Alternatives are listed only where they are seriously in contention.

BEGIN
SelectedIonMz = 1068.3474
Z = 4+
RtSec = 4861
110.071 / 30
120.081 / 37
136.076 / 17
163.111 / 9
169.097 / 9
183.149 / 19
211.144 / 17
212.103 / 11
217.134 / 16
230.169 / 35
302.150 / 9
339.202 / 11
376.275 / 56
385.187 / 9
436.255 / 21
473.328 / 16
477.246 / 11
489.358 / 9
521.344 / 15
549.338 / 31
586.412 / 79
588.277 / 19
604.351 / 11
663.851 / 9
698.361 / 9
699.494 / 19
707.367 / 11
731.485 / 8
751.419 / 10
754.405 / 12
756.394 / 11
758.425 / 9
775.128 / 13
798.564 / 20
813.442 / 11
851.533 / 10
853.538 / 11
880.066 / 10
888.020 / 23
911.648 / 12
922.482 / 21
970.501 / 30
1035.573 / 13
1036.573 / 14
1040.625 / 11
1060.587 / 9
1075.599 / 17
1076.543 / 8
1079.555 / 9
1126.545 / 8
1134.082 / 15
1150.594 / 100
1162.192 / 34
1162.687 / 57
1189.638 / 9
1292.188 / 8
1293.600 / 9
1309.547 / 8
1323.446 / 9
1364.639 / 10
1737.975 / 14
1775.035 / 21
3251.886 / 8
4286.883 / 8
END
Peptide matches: {"[+229.1629]-LSSSFGNLDPFGTGQPLPPLQIPQQSAQHSIVLPLK[+229.1629]": "90%"}
Chemical formula: C190[13C]8H315N47[15N]2O55
Calculated mass: 4269.3567 Da
Mass error: +0.9 ppm
Explained intensity: 64%
Bond coverage: 13 of 35
Taxon: Mus musculus
Observed mass: 4269.360 Da
Fragment assignments: 376.275 (y1), 489.358 (y2), 586.412 (y3), 699.494 (y4), 798.564 (y5), 911.648 (y6), 1775.035 (y14), 888.020 (y14^2+), 1162.192 (y19^2+), 775.128 (y19^3+), 604.351 (b4), 751.419 (b5), 922.482 (b7), 1035.573 (b8), 1150.594 (b9), 183.149 (PL-CO internal), 211.144 (PL internal), 302.150 (PFG internal), 339.202 (QPL internal), 436.255 (QPLP internal), 549.338 (PPLQI internal), 588.277 (PFGTGQ internal), 110.071 (immonium H), 120.081 (immonium F), 230.169 (cleaved tag), 1036.573 (b8 iso1), 1162.687 (y19^2+ iso1)

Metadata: The sample was prepared from Mus musculus. Sample details: strain: C57BL/6N; sex: male and female mixed in TMT set. The peptides come from proteins digested with trypsin. Mass spectrometer: Orbitrap Exploris 240. Fragmentation method: HCD.